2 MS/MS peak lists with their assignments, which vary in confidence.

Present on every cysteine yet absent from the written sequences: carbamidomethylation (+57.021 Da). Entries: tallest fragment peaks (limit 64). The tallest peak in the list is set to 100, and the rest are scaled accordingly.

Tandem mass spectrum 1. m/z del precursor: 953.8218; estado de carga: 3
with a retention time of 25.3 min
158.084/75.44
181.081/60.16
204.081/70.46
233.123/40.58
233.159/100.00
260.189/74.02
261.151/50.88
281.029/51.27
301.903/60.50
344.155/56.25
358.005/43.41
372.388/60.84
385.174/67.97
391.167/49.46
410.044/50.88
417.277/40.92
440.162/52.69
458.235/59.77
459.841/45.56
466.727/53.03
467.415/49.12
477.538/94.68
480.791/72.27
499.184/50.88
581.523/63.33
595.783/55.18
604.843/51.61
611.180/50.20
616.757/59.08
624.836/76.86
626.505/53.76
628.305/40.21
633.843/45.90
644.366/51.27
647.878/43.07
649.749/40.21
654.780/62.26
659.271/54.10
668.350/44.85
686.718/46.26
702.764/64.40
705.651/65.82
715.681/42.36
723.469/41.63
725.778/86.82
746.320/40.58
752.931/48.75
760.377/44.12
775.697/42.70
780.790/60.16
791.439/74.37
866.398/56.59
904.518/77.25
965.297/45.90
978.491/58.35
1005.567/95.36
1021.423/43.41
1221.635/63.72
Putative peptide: FILPPYWDSFQLSPYTLFQNAALK (confidence 60%)
Observed mass: 2858.444 Da
Assignments:
  644.366 y6
  791.439 y7
  904.518 y8
  1005.567 y9
  624.836 y11-NH3^2
  668.350 y12-NH3^2

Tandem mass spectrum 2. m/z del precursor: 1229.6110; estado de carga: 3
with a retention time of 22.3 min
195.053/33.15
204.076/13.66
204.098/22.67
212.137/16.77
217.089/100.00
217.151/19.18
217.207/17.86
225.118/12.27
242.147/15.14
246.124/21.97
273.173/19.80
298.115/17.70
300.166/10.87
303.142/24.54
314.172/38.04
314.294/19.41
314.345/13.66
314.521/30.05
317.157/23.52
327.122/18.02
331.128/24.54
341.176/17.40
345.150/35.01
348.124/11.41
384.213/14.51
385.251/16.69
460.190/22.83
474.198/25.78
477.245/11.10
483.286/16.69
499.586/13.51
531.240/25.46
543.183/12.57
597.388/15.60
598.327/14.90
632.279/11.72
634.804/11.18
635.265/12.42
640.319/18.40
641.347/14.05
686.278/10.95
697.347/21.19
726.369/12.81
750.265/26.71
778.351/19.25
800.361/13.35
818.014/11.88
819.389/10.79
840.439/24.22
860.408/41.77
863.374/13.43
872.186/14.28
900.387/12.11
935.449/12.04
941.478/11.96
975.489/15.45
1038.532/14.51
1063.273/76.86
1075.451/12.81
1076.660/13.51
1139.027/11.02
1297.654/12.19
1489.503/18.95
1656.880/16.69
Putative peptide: WIIGQQNPN(deam)GGFSSTQDTVVALQALSLYGASTYAK (confidence 25%) / WIIGQQNPNGGFSSTQDTVVALQALSLYGASTYAK as its M+1 isotope (confidence 15%) / WIIGQQNPNGGFSSTQDTVVALQ(deam)ALSLYGASTYAK (confidence 15%)
The extra dalton could be deamidation or an isotope peak.
Observed mass: 3685.811 Da
Assignments, assuming the first:
  640.319 y6
  697.347 y7
  860.408 y8
  300.166 b2
  598.327 b5
  840.439 b7
  385.251 a3

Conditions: Origin (species): Gallus gallus. Serum proteins reduced with DTT, alkylated with iodoacetamide, trypsin-digested; nanoLC on C18 (30 min gradient) coupled to Bruker impact II Q-TOF, positive-mode CID MS/MS; each sample injected in triplicate. Sample details: strain: Hy-line Brown; material: serum; heat stress: chronic cyclic 27-35 °C; method: nanoLC-MS/MS Q-TOF positive mode. The proteins underwent trypsin digestion.